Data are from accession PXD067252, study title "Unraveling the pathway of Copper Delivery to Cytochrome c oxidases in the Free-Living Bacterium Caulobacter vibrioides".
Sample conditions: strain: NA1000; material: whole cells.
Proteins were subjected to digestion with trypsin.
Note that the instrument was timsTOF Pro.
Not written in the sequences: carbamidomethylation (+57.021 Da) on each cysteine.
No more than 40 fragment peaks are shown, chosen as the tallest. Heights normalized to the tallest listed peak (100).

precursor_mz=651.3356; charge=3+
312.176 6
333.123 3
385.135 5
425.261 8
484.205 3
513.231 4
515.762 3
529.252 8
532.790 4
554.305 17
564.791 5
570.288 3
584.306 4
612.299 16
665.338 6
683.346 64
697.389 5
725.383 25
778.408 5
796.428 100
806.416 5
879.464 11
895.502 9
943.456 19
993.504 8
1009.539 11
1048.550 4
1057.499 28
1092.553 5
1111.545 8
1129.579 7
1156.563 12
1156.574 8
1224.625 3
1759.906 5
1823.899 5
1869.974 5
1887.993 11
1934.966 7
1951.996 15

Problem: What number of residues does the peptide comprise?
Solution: 17 residues long.

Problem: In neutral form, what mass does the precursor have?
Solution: It comes to 1950.985 Da, via (m/z − 1.00728) × 3.

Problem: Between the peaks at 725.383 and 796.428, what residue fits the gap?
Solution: Taking the difference yields 71.045, in agreement with alanine (A), residue mass 71.037.

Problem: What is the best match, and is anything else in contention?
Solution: KPDGDVLAM[+15.9949]NVIEEIHR
Reliability: confident

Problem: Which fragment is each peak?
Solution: y2 = 312.18, y3 = 425.26, y4 = 554.31, y5 = 683.35, y7 = 895.50, y8 = 1009.54, y9 = 1156.57, y14^2 = 806.42, y16 = 1823.90, b5 = 513.23, b6 = 612.30, b7 = 725.38, b8 = 796.43, b9 = 943.46, b10 = 1057.50, b10^2 = 529.25, b11 = 1156.56, y5-H2O = 665.34, y9-NH3^2 = 570.29, y16-CH4SO = 1759.91, b8-H2O = 778.41, b9-CH4SO = 879.46, b10-CH4SO = 993.50, a6 = 584.31, a7 = 697.39, prec = 1952.00, int(AM[+15.9949]N) = 333.12, int(PDGD) = 385.14, int(PDGDV) = 484.21

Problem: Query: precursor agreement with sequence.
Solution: Calculated m/z 651.3350 implies an error of +0.8 ppm.

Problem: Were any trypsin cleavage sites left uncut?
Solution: Zero missed sites.

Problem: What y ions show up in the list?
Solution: y2, y3, y4, y5, y7, y8, y9, y14 and y16.